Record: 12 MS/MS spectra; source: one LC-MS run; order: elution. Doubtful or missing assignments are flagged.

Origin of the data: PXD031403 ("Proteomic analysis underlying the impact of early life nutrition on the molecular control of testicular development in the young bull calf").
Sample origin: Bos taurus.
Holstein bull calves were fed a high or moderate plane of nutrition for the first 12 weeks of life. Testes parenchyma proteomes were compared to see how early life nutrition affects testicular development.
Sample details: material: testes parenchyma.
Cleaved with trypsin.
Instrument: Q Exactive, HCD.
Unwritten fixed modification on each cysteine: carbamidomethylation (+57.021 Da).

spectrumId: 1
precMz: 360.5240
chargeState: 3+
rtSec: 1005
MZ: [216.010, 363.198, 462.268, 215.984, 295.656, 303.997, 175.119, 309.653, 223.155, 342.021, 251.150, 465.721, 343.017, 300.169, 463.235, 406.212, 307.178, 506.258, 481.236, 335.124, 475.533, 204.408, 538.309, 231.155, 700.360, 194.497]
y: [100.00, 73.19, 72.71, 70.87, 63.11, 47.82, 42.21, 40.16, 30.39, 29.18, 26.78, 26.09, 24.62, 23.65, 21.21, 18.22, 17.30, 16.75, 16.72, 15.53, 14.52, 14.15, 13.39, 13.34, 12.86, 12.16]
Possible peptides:
- HLETHVSTR: 0.99
Theoretical neutral mass: 1078.5520 Da | Precursor error: -1.7 ppm | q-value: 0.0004 | Source protein: Sad1 and UNC84 domain containing 1 (SUN1, A0AAA9TPL0) | Location: 303-311 | Species: Bos taurus
Fragment annotation: 175.119 is y1 | 363.198 is y3 | 462.268 is y4 | 300.169 is y5++ | 700.360 is y6 | 251.150 is b2 | 481.236 is b4 | 309.653 is b5++ | 406.212 is y7-H2O++ | 463.235 is b4-H2O | 223.155 is a2

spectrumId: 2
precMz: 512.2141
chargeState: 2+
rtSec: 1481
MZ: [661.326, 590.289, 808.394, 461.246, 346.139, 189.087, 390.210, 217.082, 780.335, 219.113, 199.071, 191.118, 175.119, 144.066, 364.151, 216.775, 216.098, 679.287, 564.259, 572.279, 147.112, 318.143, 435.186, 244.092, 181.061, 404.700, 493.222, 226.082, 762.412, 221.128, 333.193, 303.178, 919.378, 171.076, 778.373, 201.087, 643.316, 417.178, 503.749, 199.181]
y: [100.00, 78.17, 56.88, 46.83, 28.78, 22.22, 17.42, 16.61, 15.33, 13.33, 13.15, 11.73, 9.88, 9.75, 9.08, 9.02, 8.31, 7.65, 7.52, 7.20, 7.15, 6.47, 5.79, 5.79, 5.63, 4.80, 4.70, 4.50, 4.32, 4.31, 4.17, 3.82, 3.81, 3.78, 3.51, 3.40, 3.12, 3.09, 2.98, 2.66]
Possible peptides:
- NETDACWK: 0.90
Theoretical neutral mass: 1022.4127 Da | Precursor error: +0.9 ppm | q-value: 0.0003 | Source protein: Nesprin-2 (SYNE2, F1MF78) | Location: 1171-1178 | Species: Bos taurus
Fragment annotation: 147.112 is y1 | 333.193 is y2 | 493.222 is y3 | 564.259 is y4 | 679.287 is y5 | 780.335 is y6 | 244.092 is b2 | 226.082 is b2-H2O | 216.098 is a2
Probable co-eluting peptide: DTFAEASQR, 2+, precursor 512.74. Ions: 175.119 is y1 | 217.082 is b2 | 303.178 is y2 | 364.151 is b3 | 390.210 is y3 | 435.186 is b4 | 461.246 is y4 | 590.289 is y5 | 661.326 is y6 | 808.394 is y7

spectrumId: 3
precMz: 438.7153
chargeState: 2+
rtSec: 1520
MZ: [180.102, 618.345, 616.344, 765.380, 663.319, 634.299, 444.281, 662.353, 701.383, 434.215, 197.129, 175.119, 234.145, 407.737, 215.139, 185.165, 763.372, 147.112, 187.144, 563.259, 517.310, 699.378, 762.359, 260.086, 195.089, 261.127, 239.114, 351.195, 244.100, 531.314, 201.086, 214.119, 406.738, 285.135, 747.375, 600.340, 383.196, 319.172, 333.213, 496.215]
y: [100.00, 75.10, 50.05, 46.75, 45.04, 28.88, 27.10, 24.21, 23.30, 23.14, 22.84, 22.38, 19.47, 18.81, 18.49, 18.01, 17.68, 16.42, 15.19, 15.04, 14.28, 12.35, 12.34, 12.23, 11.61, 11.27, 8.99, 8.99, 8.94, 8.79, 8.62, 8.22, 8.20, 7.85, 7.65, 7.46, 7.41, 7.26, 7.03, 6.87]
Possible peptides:
- ELAEMQR: 0.90
Theoretical neutral mass: 875.4171 Da | Precursor error: -1.2 ppm | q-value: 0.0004 | Source protein: Cingulin like 1 (CGNL1, G5E5V6) | Location: 976-982 | Species: Bos taurus
Fragment annotation: 175.119 is y1 | 434.215 is y3 | 563.259 is y4 | 634.299 is y5 | 747.375 is y6 | 215.139 is a2

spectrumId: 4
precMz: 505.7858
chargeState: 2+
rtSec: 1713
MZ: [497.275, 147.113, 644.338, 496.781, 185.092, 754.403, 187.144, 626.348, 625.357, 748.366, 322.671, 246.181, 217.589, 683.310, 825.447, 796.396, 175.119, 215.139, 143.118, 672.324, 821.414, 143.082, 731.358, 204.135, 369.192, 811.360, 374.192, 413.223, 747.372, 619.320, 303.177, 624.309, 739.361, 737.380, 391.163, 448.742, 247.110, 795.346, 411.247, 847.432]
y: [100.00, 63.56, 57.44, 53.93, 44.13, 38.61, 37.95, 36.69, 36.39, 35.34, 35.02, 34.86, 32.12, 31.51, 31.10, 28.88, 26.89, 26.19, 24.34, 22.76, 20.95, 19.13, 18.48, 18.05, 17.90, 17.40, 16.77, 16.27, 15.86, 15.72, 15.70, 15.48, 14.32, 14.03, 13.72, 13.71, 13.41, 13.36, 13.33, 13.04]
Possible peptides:
- QGTVHLEVK: 0.90
Theoretical neutral mass: 1009.5556 Da | Precursor error: +1.4 ppm | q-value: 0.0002 | Source protein: Mitochondrial import inner membrane translocase subunit Tim21 (TIMM21, Q3SZV6) | Location: 205-213 | Species: Bos taurus
Fragment annotation: 147.113 is y1 | 246.181 is y2 | 625.357 is y5 | 619.320 is b6-NH3 | 747.372 is b7-H2O | 748.366 is b7-NH3 | 374.192 is b7-H2O++ | 847.432 is b8-NH3 | 496.781 is precursor-H2O++ | 497.275 is precursor-NH3++

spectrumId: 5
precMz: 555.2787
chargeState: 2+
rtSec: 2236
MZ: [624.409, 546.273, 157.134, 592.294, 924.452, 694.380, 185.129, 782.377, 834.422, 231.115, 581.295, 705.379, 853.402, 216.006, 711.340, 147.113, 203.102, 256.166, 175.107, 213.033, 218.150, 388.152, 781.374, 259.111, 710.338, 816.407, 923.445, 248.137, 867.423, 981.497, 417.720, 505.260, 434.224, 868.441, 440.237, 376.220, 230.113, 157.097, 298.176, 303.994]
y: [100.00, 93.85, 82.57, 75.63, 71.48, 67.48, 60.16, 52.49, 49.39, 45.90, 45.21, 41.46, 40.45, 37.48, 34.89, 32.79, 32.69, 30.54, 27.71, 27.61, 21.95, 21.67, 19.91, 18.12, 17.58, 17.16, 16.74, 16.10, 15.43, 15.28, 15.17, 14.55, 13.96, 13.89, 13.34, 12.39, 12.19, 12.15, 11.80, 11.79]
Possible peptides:
- QFELSEQTK: 0.99
Theoretical neutral mass: 1108.5401 Da | Precursor error: +2.5 ppm | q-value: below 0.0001 | Source protein: Deoxyribonuclease TATDN1 (TATDN1, Q148G4) | Location: 135-143 | Species: Bos taurus
Fragment annotation: 147.113 is y1 | 376.220 is y3 | 505.260 is y4 | 592.294 is y5 | 705.379 is y6 | 834.422 is y7 | 981.497 is y8 | 816.407 is y7-H2O | 259.111 is b2-NH3 | 388.152 is b3-NH3 | 248.137 is a2 | 546.273 is precursor-H2O++
Probable co-eluting peptide: ALAAAGYDVEK, 2+, precursor 554.29. Ions: 185.129 is b2 | 256.166 is b3 | 710.338 is y6 | 781.374 is y7 | 923.445 is y9

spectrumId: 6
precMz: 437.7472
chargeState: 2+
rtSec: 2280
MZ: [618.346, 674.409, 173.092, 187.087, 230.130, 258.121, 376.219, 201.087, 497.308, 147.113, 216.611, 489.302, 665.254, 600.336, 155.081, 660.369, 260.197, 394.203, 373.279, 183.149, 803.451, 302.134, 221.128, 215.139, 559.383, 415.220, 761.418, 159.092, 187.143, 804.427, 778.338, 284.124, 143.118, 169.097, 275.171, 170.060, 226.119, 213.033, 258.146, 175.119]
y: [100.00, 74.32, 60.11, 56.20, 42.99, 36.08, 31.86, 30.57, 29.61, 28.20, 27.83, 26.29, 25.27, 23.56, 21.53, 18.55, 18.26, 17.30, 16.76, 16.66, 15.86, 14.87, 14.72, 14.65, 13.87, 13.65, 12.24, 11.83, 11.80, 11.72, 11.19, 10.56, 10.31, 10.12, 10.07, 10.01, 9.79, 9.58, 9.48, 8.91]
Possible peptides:
- AEDSVLLK: 0.99
Theoretical neutral mass: 873.4807 Da | Precursor error: -1.0 ppm | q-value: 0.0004 | Source protein: Hook microtubule tethering protein 3 (HOOK3, A0A3Q1LF92) | Location: 538-545 | Species: Bos taurus
Fragment annotation: 147.113 is y1 | 260.197 is y2 | 373.279 is y3 | 559.383 is y5 | 674.409 is y6 | 803.451 is y7 | 201.087 is b2 | 173.092 is a2 | 284.124 is internal DSV-H2O | 302.134 is internal DSV | 415.220 is internal DSVL
Probable co-eluting peptide: AWEITQK, 2+, precursor 438.24. Ions: 275.171 is y2 | 376.219 is y3 | 489.302 is y4 | 618.346 is y5 | 804.427 is y6

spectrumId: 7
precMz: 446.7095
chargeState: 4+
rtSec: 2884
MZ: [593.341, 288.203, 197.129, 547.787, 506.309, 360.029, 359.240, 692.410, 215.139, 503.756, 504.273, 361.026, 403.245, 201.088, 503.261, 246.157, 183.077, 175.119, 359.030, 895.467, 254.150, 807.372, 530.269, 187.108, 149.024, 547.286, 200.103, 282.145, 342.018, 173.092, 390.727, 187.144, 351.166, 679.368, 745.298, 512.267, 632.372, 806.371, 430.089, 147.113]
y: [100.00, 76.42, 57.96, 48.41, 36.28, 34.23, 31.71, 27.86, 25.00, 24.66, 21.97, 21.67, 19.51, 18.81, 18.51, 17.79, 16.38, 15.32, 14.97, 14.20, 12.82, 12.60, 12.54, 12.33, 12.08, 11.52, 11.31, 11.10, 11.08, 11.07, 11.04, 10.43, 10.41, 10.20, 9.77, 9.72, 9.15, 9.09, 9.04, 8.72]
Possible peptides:
- RVFITDDFHDM[Oxidation]M[Oxidation]PK: 0.45
Fragment annotation: 147.113 is y1 | 403.245 is b3

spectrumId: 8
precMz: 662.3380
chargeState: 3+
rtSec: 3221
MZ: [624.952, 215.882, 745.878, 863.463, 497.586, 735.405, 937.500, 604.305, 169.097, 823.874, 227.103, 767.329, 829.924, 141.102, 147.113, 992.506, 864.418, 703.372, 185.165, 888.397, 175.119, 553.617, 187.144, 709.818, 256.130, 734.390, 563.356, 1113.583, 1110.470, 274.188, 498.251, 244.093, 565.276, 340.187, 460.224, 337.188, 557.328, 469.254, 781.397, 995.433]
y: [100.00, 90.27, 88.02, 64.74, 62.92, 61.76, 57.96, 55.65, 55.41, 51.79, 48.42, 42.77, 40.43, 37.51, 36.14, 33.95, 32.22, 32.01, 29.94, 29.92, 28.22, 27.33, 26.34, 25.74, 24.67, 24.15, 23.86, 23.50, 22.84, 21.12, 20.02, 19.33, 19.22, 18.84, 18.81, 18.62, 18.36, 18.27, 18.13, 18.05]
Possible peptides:
- SAPAPAPAGGAAEPSAHLWAR: 0.90
Theoretical neutral mass: 1983.9915 Da | Precursor error: +0.3 ppm | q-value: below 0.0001 | Source protein: 5'-nucleotidase domain containing 2 (NT5DC2, E1BNI8) | Location: 49-69 | Species: Bos taurus
Fragment annotation: 175.119 is y1 | 937.500 is y8 | 469.254 is y8++ | 745.878 is y15++ | 781.397 is y16++ | 829.924 is y17++ | 256.130 is b3

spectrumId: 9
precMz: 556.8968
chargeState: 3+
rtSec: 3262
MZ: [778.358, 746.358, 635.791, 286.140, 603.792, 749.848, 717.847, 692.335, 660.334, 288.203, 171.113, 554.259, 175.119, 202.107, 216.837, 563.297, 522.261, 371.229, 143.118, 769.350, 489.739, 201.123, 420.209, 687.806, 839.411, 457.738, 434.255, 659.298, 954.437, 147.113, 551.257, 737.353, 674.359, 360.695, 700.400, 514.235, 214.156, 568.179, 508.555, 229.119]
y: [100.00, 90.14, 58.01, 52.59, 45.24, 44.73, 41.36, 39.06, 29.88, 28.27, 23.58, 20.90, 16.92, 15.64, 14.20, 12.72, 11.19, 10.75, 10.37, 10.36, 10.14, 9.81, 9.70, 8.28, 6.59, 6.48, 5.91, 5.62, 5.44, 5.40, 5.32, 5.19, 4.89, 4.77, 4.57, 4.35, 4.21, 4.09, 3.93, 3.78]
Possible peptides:
- M[Oxidation]M[Oxidation]GSEFDFEEMKR: 0.99
Theoretical neutral mass: 1667.6630 Da | Precursor error: +3.4 ppm | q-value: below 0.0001 | Source protein: Rab GDP dissociation inhibitor beta (GDI2, P50397) | Location: 424-436 | Species: Bos taurus
Fragment annotation: 175.119 is y1 | 434.255 is y3 | 563.297 is y4 | 692.335 is y5 | 839.411 is y6 | 420.209 is y6++ | 954.437 is y7 | 551.257 is y8++ | 659.298 is y10++ | 687.806 is y11++ | 568.179 is b5

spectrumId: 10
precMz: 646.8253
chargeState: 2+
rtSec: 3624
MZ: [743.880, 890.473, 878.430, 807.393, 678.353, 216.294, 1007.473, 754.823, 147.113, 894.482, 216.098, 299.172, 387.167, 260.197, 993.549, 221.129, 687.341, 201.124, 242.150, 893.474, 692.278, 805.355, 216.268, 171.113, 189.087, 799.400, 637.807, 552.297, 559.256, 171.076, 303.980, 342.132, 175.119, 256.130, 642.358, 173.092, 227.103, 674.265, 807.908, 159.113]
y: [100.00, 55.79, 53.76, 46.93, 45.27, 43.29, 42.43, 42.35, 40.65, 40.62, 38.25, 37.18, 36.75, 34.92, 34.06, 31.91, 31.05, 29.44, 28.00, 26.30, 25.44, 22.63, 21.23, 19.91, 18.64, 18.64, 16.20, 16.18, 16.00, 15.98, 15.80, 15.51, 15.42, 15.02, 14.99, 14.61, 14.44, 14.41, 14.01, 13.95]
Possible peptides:
- ETATPATDFLAR: 0.60
Fragment annotation: 175.119 is y1 | 890.473 is y8
Probable co-eluting peptide: STETSADLQEAESAEMLK, 3+, precursor 647.30. Ions: 147.113 is y1 | 189.087 is b2 | 260.197 is y2 | 678.353 is y6 | 692.278 is b7 | 805.355 is b8 | 807.393 is y7 | 878.430 is y8 | 1007.473 is y9

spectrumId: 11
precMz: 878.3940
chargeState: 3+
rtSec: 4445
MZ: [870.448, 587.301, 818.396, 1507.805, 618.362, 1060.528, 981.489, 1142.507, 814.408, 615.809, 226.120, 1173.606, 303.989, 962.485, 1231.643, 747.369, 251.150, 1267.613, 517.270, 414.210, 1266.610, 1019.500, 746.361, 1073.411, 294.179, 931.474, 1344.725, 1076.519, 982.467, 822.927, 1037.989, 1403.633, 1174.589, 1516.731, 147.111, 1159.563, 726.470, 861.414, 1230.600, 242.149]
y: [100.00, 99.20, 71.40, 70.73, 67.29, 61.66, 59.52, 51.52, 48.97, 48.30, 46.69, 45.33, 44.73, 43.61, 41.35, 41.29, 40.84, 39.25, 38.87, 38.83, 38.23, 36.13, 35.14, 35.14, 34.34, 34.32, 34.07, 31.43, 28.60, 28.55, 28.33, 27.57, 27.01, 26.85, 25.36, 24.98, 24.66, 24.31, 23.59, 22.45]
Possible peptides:
- VFEAM[Oxidation]NSYDLGCGPGGGDTAPQVFK: 0.90
Theoretical neutral mass: 2632.1574 Da | Precursor error: +1.1 ppm | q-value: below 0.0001
Fragment annotation: 147.111 is y1 | 294.179 is y2 | 618.362 is y5 | 962.485 is y9 | 1019.500 is y10 | 1076.519 is y11 | 1173.606 is y12 | 587.301 is y12++ | 1230.600 is y13 | 615.809 is y13++ | 1073.411 is b9

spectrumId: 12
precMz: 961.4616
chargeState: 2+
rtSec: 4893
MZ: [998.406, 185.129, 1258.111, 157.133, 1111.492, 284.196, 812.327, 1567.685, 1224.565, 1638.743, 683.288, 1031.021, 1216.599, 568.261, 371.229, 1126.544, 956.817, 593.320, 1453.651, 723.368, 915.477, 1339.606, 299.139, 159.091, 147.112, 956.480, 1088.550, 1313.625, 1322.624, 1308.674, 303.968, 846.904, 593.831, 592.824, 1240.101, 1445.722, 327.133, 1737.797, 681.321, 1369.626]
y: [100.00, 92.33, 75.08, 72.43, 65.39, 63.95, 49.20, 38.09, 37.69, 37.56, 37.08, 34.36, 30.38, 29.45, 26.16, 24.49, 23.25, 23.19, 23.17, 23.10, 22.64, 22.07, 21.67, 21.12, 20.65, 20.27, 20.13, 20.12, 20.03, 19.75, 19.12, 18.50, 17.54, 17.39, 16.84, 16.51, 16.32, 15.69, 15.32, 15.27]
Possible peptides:
- AIVANNDLLWEDYEEK: 0.99
Theoretical neutral mass: 1920.9105 Da | Precursor error: -1.0 ppm | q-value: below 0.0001 | Source protein: Bridging integrator 2 (BIN2, A4FUG5) | Location: 101-116 | Species: Bos taurus
Fragment annotation: 147.112 is y1 | 568.261 is y4 | 683.288 is y5 | 812.327 is y6 | 998.406 is y7 | 1111.492 is y8 | 1224.565 is y9 | 1339.606 is y10 | 1453.651 is y11 | 1567.685 is y12 | 1638.743 is y13 | 1737.797 is y14 | 185.129 is b2 | 284.196 is b3 | 681.321 is b7-NH3 | 157.133 is a2 | 159.091 is imm(W)